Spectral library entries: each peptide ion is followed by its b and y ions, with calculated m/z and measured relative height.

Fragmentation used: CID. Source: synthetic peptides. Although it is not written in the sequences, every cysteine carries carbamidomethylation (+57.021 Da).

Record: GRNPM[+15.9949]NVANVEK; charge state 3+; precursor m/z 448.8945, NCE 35
147.113 / 1 "y_1+"
214.130 / 1 "b_2+"
286.634 / 8 "b_5++"
328.173 / 8 "b_3+"
330.190 / 2 "y_6++"
343.656 / 3 "b_6++"
387.211 / 2 "y_7++"
393.190 / 79 "b_7++"
428.708 / 5 "b_8++"
489.267 / 6 "y_4+"
509.255 / 7 "y_9++"
560.304 / 100 "y_5+"
566.277 / 2 "y_10++"
572.261 / 5 "b_5+"
599.785 / 4 "b_11++"
659.372 / 7 "y_6+"
686.304 / 2 "b_6+"
773.415 / 10 "y_7+"

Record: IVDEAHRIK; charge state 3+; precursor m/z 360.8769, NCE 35
213.160 / 8 "b_2+"
312.701 / 4 "y_5++"
377.222 / 4 "y_6++"
434.735 / 100 "y_7++"
484.270 / 43 "y_8++"

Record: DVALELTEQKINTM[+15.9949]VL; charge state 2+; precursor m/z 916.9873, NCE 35
286.140 / 1 "b_3+"
378.206 / 7 "y_3+"
399.224 / 2 "b_4+"
479.253 / 11 "y_4+"
528.266 / 8 "b_5+"
593.296 / 14 "y_5+"
596.816 / 2 "y_10++"
641.350 / 14 "b_6+"
677.864 / 2 "b_12++"
706.380 / 8 "y_6+"
728.388 / 14 "b_13++"
742.398 / 14 "b_7+"
774.421 / 4 "y_13++"
801.906 / 44 "b_14++"
809.940 / 2 "y_14++"
834.475 / 22 "y_7+"
851.440 / 59 "b_15++"
859.474 / 9 "y_15++"
871.441 / 16 "b_8+"
962.534 / 14 "y_8+"
999.499 / 20 "b_9+"
1091.577 / 11 "y_9+"
1127.594 / 14 "b_10+"
1192.624 / 9 "y_10+"
1240.678 / 100 "b_11+"
1305.708 / 5 "y_11+"
1354.721 / 33 "b_12+"
1434.751 / 2 "y_12+"
1455.769 / 14 "b_13+"
1602.804 / 2 "b_14+"

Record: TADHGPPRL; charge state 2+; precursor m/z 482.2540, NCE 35
173.092 / 3 "b_2+"
270.169 / 1 "y_5++"
288.203 / 9 "y_2+"
338.656 / 1 "b_7++"
338.698 / 86 "y_6++"
385.256 / 5 "y_3+"
396.212 / 44 "y_7++"
416.707 / 20 "b_8++"
425.178 / 62 "b_4+"
431.730 / 10 "y_8++"
482.199 / 1 "b_5+"
539.330 / 100 "y_5+"
579.252 / 2 "b_6+"
676.389 / 11 "y_6+"
791.416 / 8 "y_7+"

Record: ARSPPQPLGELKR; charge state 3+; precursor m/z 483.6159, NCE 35
158.092 / 1 "b_3++"
175.119 / 6 "y_1+"
206.619 / 8 "b_4++"
208.653 / 1 "y_3++"
228.146 / 10 "b_2+"
255.145 / 16 "b_5++"
273.174 / 2 "y_4++"
301.685 / 8 "y_5++"
303.214 / 4 "y_2+"
315.178 / 11 "b_3+"
319.174 / 30 "b_6++"
358.227 / 3 "y_6++"
367.701 / 35 "b_7++"
406.753 / 100 "y_7++"
412.230 / 9 "b_4+"
416.298 / 10 "y_3+"
424.243 / 25 "b_8++"
452.754 / 8 "b_9++"
509.283 / 2 "b_5+"
517.275 / 3 "b_10++"
519.309 / 2 "y_9++"
545.341 / 9 "y_4+"
567.835 / 5 "y_10++"
602.362 / 87 "y_5+"
611.351 / 11 "y_11++"
637.342 / 88 "b_6+"
637.864 / 33 "b_12++"
689.402 / 2 "y_12++"
715.446 / 15 "y_6+"
812.499 / 90 "y_7+"
847.478 / 3 "b_8+"

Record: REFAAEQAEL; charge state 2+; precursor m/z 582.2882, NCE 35
261.145 / 5 "y_2+"
286.151 / 2 "b_2+"
332.182 / 4 "y_3+"
352.672 / 1 "b_6++"
416.701 / 8 "b_7++"
433.219 / 3 "b_3+"
452.220 / 36 "b_8++"
460.240 / 10 "y_4+"
504.257 / 9 "b_4+"
516.741 / 100 "b_9++"
575.294 / 11 "b_5+"
589.283 / 2 "y_5+"
660.320 / 3 "y_6+"
704.336 / 18 "b_6+"
731.357 / 2 "y_7+"
832.395 / 25 "b_7+"
878.425 / 2 "y_8+"
903.432 / 30 "b_8+"
1032.474 / 13 "b_9+"

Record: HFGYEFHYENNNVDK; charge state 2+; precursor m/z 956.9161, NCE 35
285.135 / 11 "b_2+"
342.156 / 2 "b_3+"
361.208 / 3 "y_3+"
416.693 / 2 "y_7++"
475.251 / 6 "y_4+"
498.225 / 2 "y_8++"
505.219 / 9 "b_4+"
541.230 / 3 "b_8++"
566.755 / 3 "y_9++"
589.294 / 4 "y_5+"
605.751 / 8 "b_9++"
634.262 / 18 "b_5+"
640.289 / 7 "y_10++"
662.773 / 4 "b_10++"
703.337 / 19 "y_6+"
704.810 / 6 "y_11++"
719.794 / 6 "b_11++"
776.816 / 26 "b_12++"
781.330 / 26 "b_6+"
786.342 / 4 "y_12++"
814.852 / 21 "y_13++"
826.350 / 38 "b_13++"
832.380 / 23 "y_7+"
883.863 / 100 "b_14++"
888.387 / 59 "y_14++"
918.389 / 28 "b_7+"
995.443 / 29 "y_8+"
1081.453 / 20 "b_8+"
1132.502 / 32 "y_9+"
1210.495 / 20 "b_9+"
1279.570 / 29 "y_10+"
1324.538 / 8 "b_10+"
1408.613 / 13 "y_11+"
1438.581 / 6 "b_11+"
1552.624 / 7 "b_12+"
1571.676 / 9 "y_12+"
1628.698 / 40 "y_13+"
1651.692 / 8 "b_13+"
1766.719 / 5 "b_14+"
1775.766 / 4 "y_14+"

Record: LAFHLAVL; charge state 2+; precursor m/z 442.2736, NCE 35
132.102 / 14 "y_1+"
185.128 / 5 "b_2+"
231.170 / 17 "y_2+"
327.192 / 2 "b_6++"
376.726 / 27 "b_7++"
415.292 / 2 "y_4+"
469.256 / 3 "b_4+"
582.340 / 3 "b_5+"
653.377 / 36 "b_6+"
699.419 / 16 "y_6+"
752.445 / 100 "b_7+"
770.456 / 2 "y_7+"

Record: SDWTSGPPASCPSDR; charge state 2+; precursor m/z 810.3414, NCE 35
389.146 / 5 "b_3+"
445.195 / 3 "y_8++"
474.231 / 40 "y_4+"
490.193 / 10 "b_4+"
522.232 / 2 "y_10++"
565.748 / 3 "y_11++"
577.225 / 7 "b_5+"
616.272 / 32 "y_12++"
634.247 / 45 "b_6+"
709.312 / 35 "y_13++"
721.293 / 28 "y_6+"
731.299 / 3 "b_7+"
766.825 / 4 "y_14++"
792.331 / 29 "y_7+"
889.383 / 13 "y_8+"
899.389 / 13 "b_9+"
986.421 / 100 "b_10+"
1043.458 / 60 "y_10+"
1130.490 / 40 "y_11+"
1146.452 / 24 "b_11+"
1231.537 / 12 "y_12+"
1445.564 / 5 "b_14+"

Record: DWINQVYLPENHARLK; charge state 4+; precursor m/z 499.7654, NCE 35
302.114 / 3 "b_2+"
359.877 / 1 "y_9+++"
414.231 / 6 "y_10+++"
415.198 / 2 "b_3+"
447.254 / 2 "y_11+++"
482.770 / 19 "y_8++"
487.335 / 2 "y_4+"
527.955 / 2 "y_13+++"
529.241 / 2 "b_4+"
539.312 / 10 "y_9++"
565.649 / 15 "y_14+++"
620.844 / 100 "y_10++"
657.299 / 18 "b_5+"
670.378 / 5 "y_11++"
756.367 / 3 "b_6+"
919.431 / 2 "b_7+"

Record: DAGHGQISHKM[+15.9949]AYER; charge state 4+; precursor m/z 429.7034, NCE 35
187.071 / 4 "b_2+"
304.162 / 2 "y_2+"
317.489 / 1 "y_7+++"
346.499 / 2 "y_8+++"
381.152 / 1 "b_4+"
383.678 / 10 "b_8++"
384.194 / 1 "y_9+++"
407.200 / 4 "y_6++"
445.887 / 5 "y_11+++"
467.225 / 1 "y_3+"
475.729 / 9 "y_7++"
491.574 / 7 "y_12+++"
510.581 / 100 "y_13+++"
516.255 / 2 "b_10++"
519.245 / 12 "y_8++"
534.260 / 12 "y_14+++"
538.262 / 12 "y_4+"
566.232 / 2 "b_6+"
575.787 / 4 "y_9++"
668.327 / 3 "y_11++"

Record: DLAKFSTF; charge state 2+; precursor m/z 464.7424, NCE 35
166.086 / 16 "y_1+"
229.118 / 40 "b_2+"
267.134 / 5 "y_2+"
300.155 / 14 "b_3+"
354.166 / 2 "y_3+"
382.203 / 3 "b_7++"
407.229 / 2 "y_7++"
428.250 / 6 "b_4+"
501.234 / 8 "y_4+"
575.319 / 2 "b_5+"
629.329 / 20 "y_5+"
662.351 / 4 "b_6+"
700.366 / 100 "y_6+"
763.398 / 22 "b_7+"

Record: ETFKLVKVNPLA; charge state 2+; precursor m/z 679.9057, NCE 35
203.139 / 4 "y_2+"
231.098 / 5 "b_2+"
300.192 / 43 "y_3+"
321.203 / 1 "y_6++"
359.710 / 11 "b_6++"
370.737 / 1 "y_7++"
378.166 / 4 "b_3+"
414.235 / 30 "y_4+"
423.758 / 3 "b_7++"
427.279 / 3 "y_8++"
473.292 / 3 "b_8++"
491.326 / 13 "y_9++"
506.261 / 23 "b_4+"
513.303 / 8 "y_5+"
530.313 / 7 "b_9++"
564.861 / 30 "y_10++"
578.840 / 20 "b_10++"
615.384 / 37 "y_11++"
619.345 / 33 "b_5+"
635.382 / 83 "b_11++"
641.398 / 84 "y_6+"
718.413 / 58 "b_6+"
740.466 / 83 "y_7+"
846.508 / 13 "b_7+"
853.551 / 100 "y_8+"
945.577 / 47 "b_8+"
981.646 / 20 "y_9+"
1059.620 / 60 "b_9+"
1128.714 / 5 "y_10+"
1156.672 / 3 "b_10+"